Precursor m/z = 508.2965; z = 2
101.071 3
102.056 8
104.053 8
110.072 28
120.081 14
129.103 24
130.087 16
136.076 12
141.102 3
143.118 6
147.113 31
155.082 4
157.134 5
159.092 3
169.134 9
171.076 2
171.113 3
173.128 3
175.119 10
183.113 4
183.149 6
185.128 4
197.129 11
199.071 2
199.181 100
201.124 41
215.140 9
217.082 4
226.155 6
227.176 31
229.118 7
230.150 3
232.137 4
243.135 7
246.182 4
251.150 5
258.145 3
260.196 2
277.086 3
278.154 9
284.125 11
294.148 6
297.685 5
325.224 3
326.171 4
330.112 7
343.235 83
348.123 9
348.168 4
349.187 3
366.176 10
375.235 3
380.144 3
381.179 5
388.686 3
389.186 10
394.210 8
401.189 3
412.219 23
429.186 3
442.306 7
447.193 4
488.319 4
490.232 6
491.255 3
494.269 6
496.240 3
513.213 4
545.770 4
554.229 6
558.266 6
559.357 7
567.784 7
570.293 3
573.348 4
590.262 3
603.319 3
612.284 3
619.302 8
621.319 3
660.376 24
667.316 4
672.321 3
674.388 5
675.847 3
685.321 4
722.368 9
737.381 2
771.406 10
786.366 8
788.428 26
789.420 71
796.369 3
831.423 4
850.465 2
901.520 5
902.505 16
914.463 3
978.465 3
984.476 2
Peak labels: [(147.11, "y1 +K"), (246.18, "y2 +V"), (343.24, "y3 +P"), (442.31, "y4 +V"), (573.35, "y5 +M"), (660.38, "y6 +S"), (789.42, "y7 +E"), (902.51, "y8 +L"), (227.18, "b2 +LL"), (129.10, "y1-H2O"), (130.09, "y1-NH3"), (325.22, "y3-H2O"), (771.41, "y7-H2O"), (199.18, "a2"), (169.13, "internal-VP-CO"), (197.13, "internal-VP"), (199.07, "internal-ES-H2O"), (215.14, "internal-LE-CO"), (217.08, "internal-ES"), (243.14, "internal-LE"), (330.11, "internal-ESM-H2O"), (348.12, "internal-ESM"), (447.19, "internal-ESMV"), (102.06, "Imm-E"), (104.05, "Imm-M")]
Candidates, best first:
#1 LLESMVPVK (confidence 0.99)
Modified residues: none; Formula: C46H82N10O13S; Share of listed intensity explained: 52%; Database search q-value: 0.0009
Probable co-eluting peptide: KPGEPIDLHM[Oxidation]VEIM[Oxidation]EMK (4+, m/z 508.00): b2 226.16, y2 278.15, b4 412.22, y4 554.23, y5 667.32, b7 737.38, b8 850.47

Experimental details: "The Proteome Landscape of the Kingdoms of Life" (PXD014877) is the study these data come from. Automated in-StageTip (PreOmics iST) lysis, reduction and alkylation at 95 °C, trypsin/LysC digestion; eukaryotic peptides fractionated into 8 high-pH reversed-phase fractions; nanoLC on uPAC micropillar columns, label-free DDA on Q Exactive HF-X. Experimental condition: organism: Gallus gallus; fraction: high-pH fraction 7. The protease used was trypsin. The fragments were produced by HCD.